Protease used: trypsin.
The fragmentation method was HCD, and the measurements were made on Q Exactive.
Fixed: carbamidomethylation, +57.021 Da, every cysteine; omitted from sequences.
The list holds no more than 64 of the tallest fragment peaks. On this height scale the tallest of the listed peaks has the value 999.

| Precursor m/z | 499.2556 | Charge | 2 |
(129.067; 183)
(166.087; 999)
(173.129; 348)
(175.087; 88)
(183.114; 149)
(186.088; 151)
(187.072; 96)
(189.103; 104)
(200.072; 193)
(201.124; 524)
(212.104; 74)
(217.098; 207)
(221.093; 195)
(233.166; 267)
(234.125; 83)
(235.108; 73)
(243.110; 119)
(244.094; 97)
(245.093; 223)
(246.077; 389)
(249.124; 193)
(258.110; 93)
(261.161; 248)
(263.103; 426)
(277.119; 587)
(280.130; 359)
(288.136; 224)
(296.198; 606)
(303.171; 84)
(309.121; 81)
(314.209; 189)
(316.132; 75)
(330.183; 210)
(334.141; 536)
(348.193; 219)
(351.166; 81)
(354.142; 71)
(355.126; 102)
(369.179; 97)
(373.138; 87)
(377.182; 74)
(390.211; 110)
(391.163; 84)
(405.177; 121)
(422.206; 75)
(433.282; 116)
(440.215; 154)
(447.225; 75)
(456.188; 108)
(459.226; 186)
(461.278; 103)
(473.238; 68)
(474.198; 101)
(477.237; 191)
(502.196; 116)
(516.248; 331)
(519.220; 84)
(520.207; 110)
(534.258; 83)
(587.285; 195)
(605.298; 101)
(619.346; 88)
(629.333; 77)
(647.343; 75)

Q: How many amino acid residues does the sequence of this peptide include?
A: 9 residues.

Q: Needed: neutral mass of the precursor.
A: With 1.00728 as the proton mass, (m/z − 1.00728) × 2 = 996.497 Da.

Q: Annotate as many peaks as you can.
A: 166.087 y1 +F, 280.130 y2 +N, 351.166 y3 +A, 201.124 b2 +IS, 314.209 b3 +L, 461.278 b4 +F, 647.343 b6 +EG, 263.103 y2-NH3, 334.141 y3-NH3, 391.163 y4-NH3, 519.220 y5-H2O, 520.207 y5-NH3, 183.114 b2-H2O, 296.198 b3-H2O, 629.333 b6-H2O, 173.129 a2, 433.282 a4, 619.346 a6, 243.110 int GAN, 258.110 int EGA, 330.183 int SLF-H2O, 348.193 int SLF, 405.177 int FEGA, 447.225 int LFEG, 477.237 int SLFE

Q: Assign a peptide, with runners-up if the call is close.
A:
- ISLFEGANF, 0.99

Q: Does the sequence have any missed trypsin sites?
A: None present.